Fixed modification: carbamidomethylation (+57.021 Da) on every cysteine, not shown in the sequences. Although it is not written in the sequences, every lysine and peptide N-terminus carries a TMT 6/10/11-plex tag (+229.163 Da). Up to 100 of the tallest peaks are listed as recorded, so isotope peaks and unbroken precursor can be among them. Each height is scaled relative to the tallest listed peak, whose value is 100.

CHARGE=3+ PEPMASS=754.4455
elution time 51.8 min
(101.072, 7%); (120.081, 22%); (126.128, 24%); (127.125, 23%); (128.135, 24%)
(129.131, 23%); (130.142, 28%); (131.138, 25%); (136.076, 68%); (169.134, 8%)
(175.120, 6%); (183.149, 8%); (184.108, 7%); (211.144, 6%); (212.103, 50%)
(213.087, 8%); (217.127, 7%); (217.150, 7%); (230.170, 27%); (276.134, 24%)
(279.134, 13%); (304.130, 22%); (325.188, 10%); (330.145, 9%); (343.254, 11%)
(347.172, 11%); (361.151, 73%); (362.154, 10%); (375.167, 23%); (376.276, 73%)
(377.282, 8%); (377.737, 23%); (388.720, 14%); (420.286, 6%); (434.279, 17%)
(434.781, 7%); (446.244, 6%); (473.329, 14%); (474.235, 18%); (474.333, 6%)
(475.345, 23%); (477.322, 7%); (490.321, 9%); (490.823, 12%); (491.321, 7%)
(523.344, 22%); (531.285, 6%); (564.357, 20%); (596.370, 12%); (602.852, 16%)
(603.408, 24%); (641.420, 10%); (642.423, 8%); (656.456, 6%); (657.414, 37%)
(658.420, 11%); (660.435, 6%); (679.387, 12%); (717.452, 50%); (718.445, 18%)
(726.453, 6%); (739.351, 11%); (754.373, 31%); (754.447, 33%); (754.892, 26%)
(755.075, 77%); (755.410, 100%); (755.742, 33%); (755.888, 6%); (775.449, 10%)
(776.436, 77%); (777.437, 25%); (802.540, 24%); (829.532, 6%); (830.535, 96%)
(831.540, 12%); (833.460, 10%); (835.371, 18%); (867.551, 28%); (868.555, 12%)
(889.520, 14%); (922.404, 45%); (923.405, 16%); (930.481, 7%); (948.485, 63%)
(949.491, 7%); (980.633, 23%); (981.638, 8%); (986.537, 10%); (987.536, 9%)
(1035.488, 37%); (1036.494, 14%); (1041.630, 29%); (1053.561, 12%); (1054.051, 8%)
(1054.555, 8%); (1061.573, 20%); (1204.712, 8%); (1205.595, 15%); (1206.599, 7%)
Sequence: LLSNPLLQTYLPN(+0.98)STK - high
Modifications: deamidation on N13 | Calculated mass: 2260.3084 Da | Mass error: +2.8 ppm | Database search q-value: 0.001 | Stretches of unproven order: L2-N4, P5-L6, Q8-Y10
Peak annotations:
mz,ion
376.276,y1 +K
477.322,y2 +T
564.357,y3 +S
679.387,y4 +N(+0.98)
776.436,y5 +P
388.720,y5++
889.520,y6 +L
343.254,b1 +L
657.414,b4 +LSN
867.551,b6 +PL
980.633,b7 +L
754.447,p+++
325.188,int NPL
101.072,Q immonium
136.076,Y immonium
230.170,tag ion
126.128,tag reporter
127.125,tag reporter
128.135,tag reporter
129.131,tag reporter
130.142,tag reporter
131.138,tag reporter
377.282,y1 isotope
658.420,b4 isotope
777.437,y5 isotope
868.555,b6 isotope
981.638,b7 isotope

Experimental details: This sample is of Rattus norvegicus origin. Experimental condition: material: adenohypophysis; multiplexed conditions: negative control and GnRH (gonadorelin) treated. Protease: trypsin. Instrument: Q Exactive HF (fragmentation by HCD).